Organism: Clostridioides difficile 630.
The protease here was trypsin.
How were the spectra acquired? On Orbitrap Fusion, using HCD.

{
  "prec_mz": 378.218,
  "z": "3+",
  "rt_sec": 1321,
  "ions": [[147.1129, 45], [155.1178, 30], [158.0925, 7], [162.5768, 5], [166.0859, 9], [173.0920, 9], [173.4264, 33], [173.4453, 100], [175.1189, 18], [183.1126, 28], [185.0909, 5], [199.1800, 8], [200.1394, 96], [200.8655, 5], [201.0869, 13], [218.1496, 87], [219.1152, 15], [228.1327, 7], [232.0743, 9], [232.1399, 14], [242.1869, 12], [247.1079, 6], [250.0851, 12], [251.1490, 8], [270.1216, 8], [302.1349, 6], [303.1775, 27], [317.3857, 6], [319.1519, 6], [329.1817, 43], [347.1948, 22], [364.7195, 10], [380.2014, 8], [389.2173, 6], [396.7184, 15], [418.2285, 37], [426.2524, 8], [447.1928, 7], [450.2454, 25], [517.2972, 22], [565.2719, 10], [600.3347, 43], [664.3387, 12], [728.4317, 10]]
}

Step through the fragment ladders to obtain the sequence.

Converting the precursor at m/z 378.218 (3+) to neutral mass gives 1131.632 Da.

y ladder as read from the C-terminus, with water plus a proton (19.018) as the base:
y1 147.1129: +128.0951 = K
y2 218.1496: +71.0367 = A
y3 347.1948: +129.0452 = E
y4 418.2285: +71.0337 = A
y5 517.2972: +99.0687 = V
y6 664.3387: +147.0415 = M(+15.99)
From the end of the y ladder to the whole peptide (MH+): 468.30 = a stretch of undetermined residues

That gives (468.30 Da)M(ox)VAEAK; these steps do not settle the rest.

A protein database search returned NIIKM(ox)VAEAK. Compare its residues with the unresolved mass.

The gap of 468.30 is NIIK, calculated 468.306.
Peptide mass: 1131.632 Da (calculated).

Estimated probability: 0.99
Fragment annotation:
147.1129 → y1
218.1496 → y2
347.1948 → y3
418.2285 → y4
517.2972 → y5
664.3387 → y6
396.7184 → y7^2
228.1327 → b2
329.1817 → y3-H2O
600.3347 → y6-CH4SO
728.4317 → y7-CH4SO
364.7195 → y7-CH4SO^2
200.1394 → a2
173.0920 → int AE-CO
201.0869 → int AE
242.1869 → int IK
447.1928 → int M(ox)VAE